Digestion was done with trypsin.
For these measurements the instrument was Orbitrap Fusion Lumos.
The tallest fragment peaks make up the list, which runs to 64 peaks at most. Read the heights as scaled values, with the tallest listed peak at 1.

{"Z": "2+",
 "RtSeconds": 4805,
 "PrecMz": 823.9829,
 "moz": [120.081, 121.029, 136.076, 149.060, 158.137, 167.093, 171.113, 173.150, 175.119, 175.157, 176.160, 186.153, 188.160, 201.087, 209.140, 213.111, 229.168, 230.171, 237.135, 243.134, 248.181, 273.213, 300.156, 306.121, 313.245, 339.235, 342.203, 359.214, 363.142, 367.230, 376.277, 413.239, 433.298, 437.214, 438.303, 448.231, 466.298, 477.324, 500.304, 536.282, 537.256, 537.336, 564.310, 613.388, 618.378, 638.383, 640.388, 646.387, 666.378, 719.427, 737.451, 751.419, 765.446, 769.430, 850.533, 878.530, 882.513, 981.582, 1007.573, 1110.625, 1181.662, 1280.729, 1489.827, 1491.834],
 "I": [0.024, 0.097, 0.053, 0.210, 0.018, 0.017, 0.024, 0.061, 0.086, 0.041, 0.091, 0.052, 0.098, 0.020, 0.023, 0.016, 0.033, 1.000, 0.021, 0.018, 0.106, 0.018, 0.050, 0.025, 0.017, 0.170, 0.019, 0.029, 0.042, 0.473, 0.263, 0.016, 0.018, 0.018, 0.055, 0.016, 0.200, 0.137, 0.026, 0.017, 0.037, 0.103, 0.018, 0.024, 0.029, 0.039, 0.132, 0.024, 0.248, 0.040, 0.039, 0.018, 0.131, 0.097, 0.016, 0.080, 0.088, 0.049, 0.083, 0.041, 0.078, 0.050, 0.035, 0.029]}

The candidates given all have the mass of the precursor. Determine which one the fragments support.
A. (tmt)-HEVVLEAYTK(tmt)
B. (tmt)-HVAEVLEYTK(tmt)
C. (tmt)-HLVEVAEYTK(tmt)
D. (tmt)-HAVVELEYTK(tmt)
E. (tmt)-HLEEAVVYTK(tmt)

B = (tmt)-HVAEVLEYTK(tmt). Matched b and y fragment ions: 6 for A, 16 for B, 8 for C, 12 for D and 6 for E.

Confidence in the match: high
Peak annotations:
230.171 intact tag
367.230 b1
376.277 y1
666.378 b4
466.298 b2
339.235 a1
477.324 y2
640.388 y3
765.446 b5
537.336 b3
769.430 y4
882.513 y5
1007.573 b7
878.530 b6
1181.662 y8
438.303 a2
136.076 immonium Y
300.156 int(VAE)
1280.729 y9
981.582 y6
1110.625 y7
638.383 a4
737.451 a5
171.113 int(VA)
201.087 int(AE)
342.203 int(EVL)
243.134 int(LE)
751.419 y4-H2O
850.533 a6
413.239 int(AEVL)